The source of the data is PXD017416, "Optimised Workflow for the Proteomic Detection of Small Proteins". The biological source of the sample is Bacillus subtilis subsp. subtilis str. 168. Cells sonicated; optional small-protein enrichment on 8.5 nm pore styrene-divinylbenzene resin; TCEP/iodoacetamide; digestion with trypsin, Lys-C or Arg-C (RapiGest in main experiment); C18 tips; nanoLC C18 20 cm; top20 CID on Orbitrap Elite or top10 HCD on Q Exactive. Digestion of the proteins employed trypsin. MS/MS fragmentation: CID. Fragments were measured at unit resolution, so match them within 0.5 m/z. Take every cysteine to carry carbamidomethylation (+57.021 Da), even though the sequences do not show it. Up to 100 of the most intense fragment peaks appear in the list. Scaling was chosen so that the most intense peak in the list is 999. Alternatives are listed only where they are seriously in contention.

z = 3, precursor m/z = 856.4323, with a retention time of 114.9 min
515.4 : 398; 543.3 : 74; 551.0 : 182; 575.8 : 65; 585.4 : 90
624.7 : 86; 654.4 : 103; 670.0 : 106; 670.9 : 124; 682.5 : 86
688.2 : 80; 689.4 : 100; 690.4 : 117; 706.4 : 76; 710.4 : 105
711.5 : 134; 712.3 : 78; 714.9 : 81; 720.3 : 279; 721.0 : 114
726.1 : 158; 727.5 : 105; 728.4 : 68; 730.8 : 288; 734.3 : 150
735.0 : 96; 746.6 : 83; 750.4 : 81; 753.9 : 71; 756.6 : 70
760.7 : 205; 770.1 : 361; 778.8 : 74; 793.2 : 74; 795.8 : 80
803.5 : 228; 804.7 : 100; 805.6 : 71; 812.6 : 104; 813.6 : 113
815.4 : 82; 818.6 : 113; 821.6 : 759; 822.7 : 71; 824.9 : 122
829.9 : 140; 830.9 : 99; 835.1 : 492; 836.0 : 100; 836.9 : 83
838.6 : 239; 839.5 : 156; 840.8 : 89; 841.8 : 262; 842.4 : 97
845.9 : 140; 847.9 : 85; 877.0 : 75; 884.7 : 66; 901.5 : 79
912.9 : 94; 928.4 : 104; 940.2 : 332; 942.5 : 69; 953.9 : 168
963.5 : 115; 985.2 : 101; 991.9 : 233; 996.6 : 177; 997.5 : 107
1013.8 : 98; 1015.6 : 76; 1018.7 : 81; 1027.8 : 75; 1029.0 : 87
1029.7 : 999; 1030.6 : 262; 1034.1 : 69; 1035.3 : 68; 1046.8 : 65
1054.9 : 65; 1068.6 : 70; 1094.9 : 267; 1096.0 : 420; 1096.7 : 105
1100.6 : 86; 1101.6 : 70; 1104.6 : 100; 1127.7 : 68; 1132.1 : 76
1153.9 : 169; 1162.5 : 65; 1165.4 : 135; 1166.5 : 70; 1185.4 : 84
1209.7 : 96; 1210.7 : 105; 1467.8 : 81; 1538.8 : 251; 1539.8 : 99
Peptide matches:
- VVDYVLGSFTKEEAPEIEEAVDK (firm, 99%)
Formula: C115H179N25O41
Calculated monoisotopic mass: 2566.2690 Da
Precursor mass error: +2.4 ppm
Matched intensity: 32%
Taxon: Bacillus subtilis
Precursor neutral mass: 2566.275 Da
Labelled peaks:
- 690.4: y6
- 803.5: y7
- 1029.7: y9
- 515.4: y9^2
- 1100.6: y10
- 551.0: y10^2
- 940.2: y17^2
- 996.6: y18^2
- 1127.7: y20^2
- 1185.4: y21^2
- 689.4: b6
- 746.6: b7
- 1209.7: b11
- 670.0: b12^2
- 1467.8: b13
- 1538.8: b14
- 770.1: b14^2
- 818.6: b15^2
- 1068.6: b19^2
- 1153.9: b21^2
- 543.3: y5-18
- 1030.6: y9 isotope
- 1101.6: y10 isotope
- 1539.8: b14 isotope